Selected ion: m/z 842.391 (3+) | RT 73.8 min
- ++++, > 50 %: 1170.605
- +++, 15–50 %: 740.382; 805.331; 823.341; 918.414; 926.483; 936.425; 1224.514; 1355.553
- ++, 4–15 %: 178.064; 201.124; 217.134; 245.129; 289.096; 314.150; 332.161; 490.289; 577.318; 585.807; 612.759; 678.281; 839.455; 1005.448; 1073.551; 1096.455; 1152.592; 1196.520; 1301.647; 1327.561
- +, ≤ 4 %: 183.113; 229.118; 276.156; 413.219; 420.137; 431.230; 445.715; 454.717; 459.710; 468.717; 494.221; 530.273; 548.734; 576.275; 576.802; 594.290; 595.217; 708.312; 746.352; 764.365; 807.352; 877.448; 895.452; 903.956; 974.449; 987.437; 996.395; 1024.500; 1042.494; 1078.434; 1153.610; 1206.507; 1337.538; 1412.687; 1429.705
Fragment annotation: 276.156: y(2) +EK, 490.289: y(4) +TL, 577.318: y(5) +S, 740.382: y(6) +Y, 839.455: y(7) +V, 926.483: y(8) +S, 1073.551: y(9) +F, 1170.605: y(10) +P, 585.807: y(10)++, 1301.647: y(11) +M, 1429.705: y(12) +Q, 229.118: b(2) +EV, 708.312: b(5) +YRC[Carbamidomethyl], 823.341: b(6) +D, 936.425: b(7) +I, 468.717: b(7)++, 1096.455: b(8) +C[Carbamidomethyl], 548.734: b(8)++, 1224.514: b(9) +Q, 612.759: b(9)++, 1355.553: b(10) +M, 678.281: b(10)++, 1152.592: y(10)-H2O, 576.802: y(10)-H2O++, 1412.687: y(12)-NH3, 530.273: b(4)-H2O, 805.331: b(6)-H2O, 918.414: b(7)-H2O, 459.710: b(7)-H2O++, 1206.507: b(9)-H2O, 1337.538: b(10)-H2O, 201.124: a(2), 1196.520: a(9), 1327.561: a(10), 217.134: int PF-CO, 245.129: int PF, 289.096: int C[Carbamidomethyl]Q, 314.150: int PFS-H2O, 332.161: int PFS, 420.137: int C[Carbamidomethyl]QM, 431.230: int PFSV, 594.290: int PFSVY
Peptide matches:
- EVYRC[Carbamidomethyl]DIC[Carbamidomethyl]QMPFSVYSTLEK (confidence 99%)
Chemical formula: C110H169N27O35S3; Explained intensity: 88%; From protein: B-cell lymphoma/leukemia 11B (BCL11B, Q9C0K0); Location: 852-871; Measured neutral mass: 2524.151 Da

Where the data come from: Organism: Homo sapiens. Conditions of this sample: strain: U2OS; treatment: hydroxyurea; time: 24 h; extract: His10-SUMO-2 conjugate purification (denaturing). Cleaved with trypsin. Fragmentation | HCD.